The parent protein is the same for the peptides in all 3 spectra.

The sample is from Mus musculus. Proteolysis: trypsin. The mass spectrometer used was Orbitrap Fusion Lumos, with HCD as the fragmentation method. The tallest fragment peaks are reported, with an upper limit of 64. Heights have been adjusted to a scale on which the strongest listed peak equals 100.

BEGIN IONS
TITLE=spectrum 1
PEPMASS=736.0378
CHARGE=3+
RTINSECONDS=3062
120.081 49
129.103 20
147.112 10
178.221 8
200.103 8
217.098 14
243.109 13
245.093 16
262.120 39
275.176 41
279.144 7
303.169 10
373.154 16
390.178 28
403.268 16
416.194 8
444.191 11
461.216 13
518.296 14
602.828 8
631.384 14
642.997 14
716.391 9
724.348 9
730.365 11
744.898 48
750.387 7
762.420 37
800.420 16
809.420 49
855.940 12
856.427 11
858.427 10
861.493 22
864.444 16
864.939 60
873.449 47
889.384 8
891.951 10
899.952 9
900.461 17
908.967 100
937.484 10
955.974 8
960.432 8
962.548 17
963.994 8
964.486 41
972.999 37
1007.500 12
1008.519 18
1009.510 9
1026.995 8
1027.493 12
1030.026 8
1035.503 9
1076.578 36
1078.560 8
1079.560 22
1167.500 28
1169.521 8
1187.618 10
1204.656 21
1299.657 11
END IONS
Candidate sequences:
1) FNQAQEGNIQNTVMLDKQK [99%]
Annotation: 120.081 = F immonium, 129.103 = y1-H2O, 147.112 = y1, 200.103 = int QA, 243.109 = int NQ, 245.093 = b2-NH3, 262.120 = b2, 275.176 = y2, 373.154 = b3-NH3, 390.178 = b3, 403.268 = y3, 444.191 = b4-NH3, 461.216 = b4, 518.296 = y4, 602.828 = y10++, 631.384 = y5, 716.391 = y12++, 730.365 = precursor-NH3+++, 744.898 = y13++, 762.420 = y6, 800.420 = y14-H2O++, 809.420 = y14++, 861.493 = y7, 864.444 = y15-H2O++, 864.939 = y15-NH3++, 873.449 = y15++, 889.384 = b8, 900.461 = y16-NH3++, 908.967 = y16++, 962.548 = y8, 963.994 = y17-H2O++, 964.486 = y17-NH3++, 972.999 = y17++, 1030.026 = y18++, 1076.578 = y9, 1187.618 = y10-NH3

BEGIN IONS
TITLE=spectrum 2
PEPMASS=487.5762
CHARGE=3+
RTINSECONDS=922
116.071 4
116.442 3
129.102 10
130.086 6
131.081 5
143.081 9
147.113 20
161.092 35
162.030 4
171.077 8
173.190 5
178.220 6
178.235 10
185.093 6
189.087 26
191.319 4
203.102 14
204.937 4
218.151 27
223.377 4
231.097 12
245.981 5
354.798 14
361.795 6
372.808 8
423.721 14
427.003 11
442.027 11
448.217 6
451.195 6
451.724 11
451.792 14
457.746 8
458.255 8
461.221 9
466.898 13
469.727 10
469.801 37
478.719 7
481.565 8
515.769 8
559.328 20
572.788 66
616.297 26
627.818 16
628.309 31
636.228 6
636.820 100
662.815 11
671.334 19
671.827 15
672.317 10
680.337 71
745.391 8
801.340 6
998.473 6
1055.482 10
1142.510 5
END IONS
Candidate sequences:
1) TSQNREGEANGVAK [99%]
Annotation: 129.102 = y1-H2O, 130.086 = y1-NH3, 147.113 = y1, 161.092 = a2, 171.077 = b2-H2O, 189.087 = b2, 218.151 = y2, 515.769 = y10++, 559.328 = y6, 572.788 = y11++, 627.818 = y12-H2O++, 628.309 = y12-NH3++, 636.820 = y12++, 671.334 = y7-NH3, 671.827 = y13-NH3++, 680.337 = y13++, 745.391 = y8

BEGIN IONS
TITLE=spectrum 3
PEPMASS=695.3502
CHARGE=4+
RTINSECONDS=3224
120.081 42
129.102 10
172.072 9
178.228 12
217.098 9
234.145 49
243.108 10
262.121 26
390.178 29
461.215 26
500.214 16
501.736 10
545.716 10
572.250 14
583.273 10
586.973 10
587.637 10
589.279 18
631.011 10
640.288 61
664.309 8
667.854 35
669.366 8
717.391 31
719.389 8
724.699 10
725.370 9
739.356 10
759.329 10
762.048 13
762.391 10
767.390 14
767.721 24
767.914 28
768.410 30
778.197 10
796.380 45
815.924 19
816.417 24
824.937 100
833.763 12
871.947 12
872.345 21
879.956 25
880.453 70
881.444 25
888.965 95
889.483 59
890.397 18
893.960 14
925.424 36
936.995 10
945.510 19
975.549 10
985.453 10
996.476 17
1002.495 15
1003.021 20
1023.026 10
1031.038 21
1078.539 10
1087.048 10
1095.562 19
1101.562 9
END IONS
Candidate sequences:
1) FNQAQEGNIQNTVMLDKQKELDSK [99%]
Annotation: 120.081 = F immonium, 129.102 = y1-H2O, 172.072 = int GN, 234.145 = y2, 243.108 = int NQ, 262.121 = b2, 390.178 = b3, 461.215 = b4, 572.250 = b5-NH3, 589.279 = b5, 667.854 = y11++, 717.391 = y12++, 719.389 = y6, 767.914 = y13++, 768.410 = y13++ M+1, 815.924 = y14-H2O++, 816.417 = y14-NH3++, 824.937 = y14++, 879.956 = y15-H2O++, 880.453 = y15-NH3++, 888.965 = y15++, 936.995 = y16-NH3++, 945.510 = y16++, 975.549 = y8, 1031.038 = y18++, 1087.048 = y19-NH3++, 1095.562 = y19++
Likely co-fragmented peptide: LNEC[Carbamidomethyl]LEGNC[Carbamidomethyl]AEGVGMNYR (3+), giving 640.288 = y5, 739.356 = y6, 796.380 = y7, 925.424 = y8

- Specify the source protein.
  Signal transducer and activator of transcription 1 (Stat1, P42225).

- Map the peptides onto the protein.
  FNQAQEGNIQNTVMLDKQK (122-140), FNQAQEGNIQNTVMLDKQKELDSK (122-145), TSQNREGEANGVAK (176-189).

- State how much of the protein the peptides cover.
  Covered: 38 of 749 residues = 5%.